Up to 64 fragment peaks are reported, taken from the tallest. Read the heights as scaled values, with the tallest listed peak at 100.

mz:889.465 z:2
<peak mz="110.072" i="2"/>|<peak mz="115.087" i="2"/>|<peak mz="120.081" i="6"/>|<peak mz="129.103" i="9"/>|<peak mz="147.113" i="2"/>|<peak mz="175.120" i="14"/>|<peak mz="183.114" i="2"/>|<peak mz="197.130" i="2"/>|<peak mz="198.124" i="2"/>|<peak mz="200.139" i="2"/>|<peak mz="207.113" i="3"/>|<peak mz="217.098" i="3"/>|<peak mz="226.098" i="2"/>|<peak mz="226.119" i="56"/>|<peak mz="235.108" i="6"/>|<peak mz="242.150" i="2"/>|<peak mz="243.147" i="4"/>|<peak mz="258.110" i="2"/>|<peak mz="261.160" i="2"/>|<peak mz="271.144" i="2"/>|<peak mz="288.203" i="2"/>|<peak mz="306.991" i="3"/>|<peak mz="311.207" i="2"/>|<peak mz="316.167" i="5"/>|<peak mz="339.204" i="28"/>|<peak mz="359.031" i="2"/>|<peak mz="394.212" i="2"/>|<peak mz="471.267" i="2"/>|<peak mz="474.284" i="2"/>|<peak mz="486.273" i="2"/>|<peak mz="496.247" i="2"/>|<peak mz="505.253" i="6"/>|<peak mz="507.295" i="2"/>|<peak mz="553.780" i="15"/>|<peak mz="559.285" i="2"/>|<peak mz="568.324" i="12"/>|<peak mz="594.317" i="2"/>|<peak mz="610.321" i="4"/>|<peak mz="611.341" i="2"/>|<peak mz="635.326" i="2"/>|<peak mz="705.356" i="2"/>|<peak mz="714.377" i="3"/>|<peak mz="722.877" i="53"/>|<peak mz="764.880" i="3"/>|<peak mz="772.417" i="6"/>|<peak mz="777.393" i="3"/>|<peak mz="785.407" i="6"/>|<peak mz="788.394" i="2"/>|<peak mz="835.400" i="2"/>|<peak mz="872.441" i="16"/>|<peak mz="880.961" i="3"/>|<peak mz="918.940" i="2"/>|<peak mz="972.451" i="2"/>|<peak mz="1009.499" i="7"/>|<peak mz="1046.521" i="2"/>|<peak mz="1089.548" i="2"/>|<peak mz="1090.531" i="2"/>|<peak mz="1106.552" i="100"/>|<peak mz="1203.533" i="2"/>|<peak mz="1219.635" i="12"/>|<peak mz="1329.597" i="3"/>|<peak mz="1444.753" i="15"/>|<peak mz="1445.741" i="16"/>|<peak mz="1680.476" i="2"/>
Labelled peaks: 110.07 immonium H, 120.08 immonium F, 175.12 y1, 197.13 internal-VP, 198.12 internal-PQ-CO, 207.11 a2, 217.10 b2-H2O, 226.12 internal-PQ, 235.11 b2, 242.15 internal-QL, 288.20 y2, 316.17 b3-H2O, 339.20 internal-PQL, 474.28 y3, 496.25 y8-H2O++, 505.25 y8++, 553.78 y9++, 559.29 b5, 594.32 y4-NH3, 610.32 y10++, 611.34 y4, 722.88 y12++, 772.42 y13++, 785.41 y6, 872.44 y7, 1009.50 y8, 1106.55 y9, 1219.64 y10, 1444.75 y12
Peptide: FSVPQLPHSSSHWLR [0.99]
Monoisotopic mass: 1776.9060 Da; Intensity explained: 78%; Cleavages seen: 11 of 14; Source protein: Melanocyte protein PMEL (PMEL, P40967); Protein positions: 625-639; Protein's organism: Homo sapiens; Precursor neutral mass: 1776.915 Da

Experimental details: The sample was obtained from Homo sapiens. Fragmentation by HCD.